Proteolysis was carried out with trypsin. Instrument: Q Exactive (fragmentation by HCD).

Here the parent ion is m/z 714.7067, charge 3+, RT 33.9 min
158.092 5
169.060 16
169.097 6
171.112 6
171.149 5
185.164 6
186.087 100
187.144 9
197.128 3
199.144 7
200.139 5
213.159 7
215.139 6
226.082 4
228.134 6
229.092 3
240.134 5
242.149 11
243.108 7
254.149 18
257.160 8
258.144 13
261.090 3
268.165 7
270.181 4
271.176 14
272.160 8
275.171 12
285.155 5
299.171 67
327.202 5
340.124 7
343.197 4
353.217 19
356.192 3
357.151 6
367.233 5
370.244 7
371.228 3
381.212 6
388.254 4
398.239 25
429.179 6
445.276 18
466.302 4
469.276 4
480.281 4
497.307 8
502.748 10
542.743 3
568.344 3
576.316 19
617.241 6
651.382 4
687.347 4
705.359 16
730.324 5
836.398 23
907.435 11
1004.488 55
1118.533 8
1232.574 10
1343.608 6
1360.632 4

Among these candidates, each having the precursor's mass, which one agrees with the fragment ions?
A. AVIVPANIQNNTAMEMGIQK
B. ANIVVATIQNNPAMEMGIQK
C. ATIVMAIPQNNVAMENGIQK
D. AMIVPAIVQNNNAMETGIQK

(B)

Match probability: 0.99
Peaks accounted for: {"a2": 158.092, "b2-NH3": 169.060, "PA internal": 169.097, "VA internal": 171.112, "VV-CO internal": 171.149, "IV-CO internal": 185.164, "b2": 186.087, "TI-CO internal": 187.144, "TI-H2O internal": 197.128, "VV internal": 199.144, "NI-CO internal": 200.139, "IV internal": 213.159, "TI internal": 215.139, "NI internal": 228.134, "NN internal": 229.092, "IQ internal": 242.149, "QN internal": 243.108, "VAT-H2O internal": 254.149, "y2-H2O": 257.160, "y2-NH3": 258.144, "ME internal": 261.090, "VVA internal": 270.181, "a3": 271.176, "VAT internal": 272.160, "y2": 275.171, "b3": 299.171, "NIV internal": 327.202, "TIQ internal": 343.197, "IQN internal": 356.192, "QNN internal": 357.151, "y3-H2O": 370.244, "y3-NH3": 371.228, "b4-NH3": 381.212, "y3": 388.254, "b4": 398.239, "PAME internal": 429.179, "y4": 445.276, "b5-NH3": 480.281, "b5": 497.307, "y9^2+": 502.748, "b6": 568.344, "y5": 576.316, "PAMEMG internal": 617.241, "b7-H2O": 651.382, "y6-H2O": 687.347, "y6": 705.359, "y7": 836.398, "y8": 907.435, "y9": 1004.488, "y10": 1118.533, "y11": 1232.574, "y12-NH3": 1343.608, "y12": 1360.632}